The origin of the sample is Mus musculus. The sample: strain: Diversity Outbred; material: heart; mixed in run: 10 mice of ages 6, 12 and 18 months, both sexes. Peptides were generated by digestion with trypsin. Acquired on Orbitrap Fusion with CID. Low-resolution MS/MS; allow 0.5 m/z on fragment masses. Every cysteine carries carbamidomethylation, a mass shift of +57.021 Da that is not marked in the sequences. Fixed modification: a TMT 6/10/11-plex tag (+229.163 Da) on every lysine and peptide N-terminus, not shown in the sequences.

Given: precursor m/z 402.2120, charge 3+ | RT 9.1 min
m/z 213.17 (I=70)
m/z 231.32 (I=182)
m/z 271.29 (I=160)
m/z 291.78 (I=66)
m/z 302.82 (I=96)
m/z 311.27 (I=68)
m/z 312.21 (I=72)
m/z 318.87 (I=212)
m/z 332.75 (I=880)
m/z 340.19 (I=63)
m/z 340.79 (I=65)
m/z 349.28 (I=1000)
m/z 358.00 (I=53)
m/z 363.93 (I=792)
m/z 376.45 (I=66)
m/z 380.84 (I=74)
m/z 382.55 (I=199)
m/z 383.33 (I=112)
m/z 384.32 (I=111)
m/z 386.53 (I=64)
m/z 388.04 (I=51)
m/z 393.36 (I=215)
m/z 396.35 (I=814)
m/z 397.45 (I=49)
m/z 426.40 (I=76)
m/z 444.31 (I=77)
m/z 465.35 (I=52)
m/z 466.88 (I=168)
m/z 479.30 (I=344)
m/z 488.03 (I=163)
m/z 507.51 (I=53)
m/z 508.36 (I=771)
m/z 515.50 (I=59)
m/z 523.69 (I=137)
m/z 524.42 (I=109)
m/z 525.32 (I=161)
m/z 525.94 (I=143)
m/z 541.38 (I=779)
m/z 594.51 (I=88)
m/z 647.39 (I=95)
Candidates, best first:
1. YDRPGRPD (98%)
Mods: only the fixed ones; Chemical formula: C49[13C]4H82N15[15N]O16; Monoisotopic mass: 1203.6199 Da; Precursor error: -4.8 ppm; Explained intensity: 59%; Bond coverage: 5 of 7; Source protein: Titin (Ttn, A2ASS6); Measured neutral mass: 1203.614 Da; Order not fixed by the main ion series: G5-R6, P7-D8
Labelled peaks:
231.32: y2
444.31: y4
541.38: y5
271.29: y5++
349.28: y6++
393.36: b1
508.36: b2
332.75: b3++
488.03: b6++
213.17: y2-H2O
647.39: b3-NH3
396.35: p-H2O+++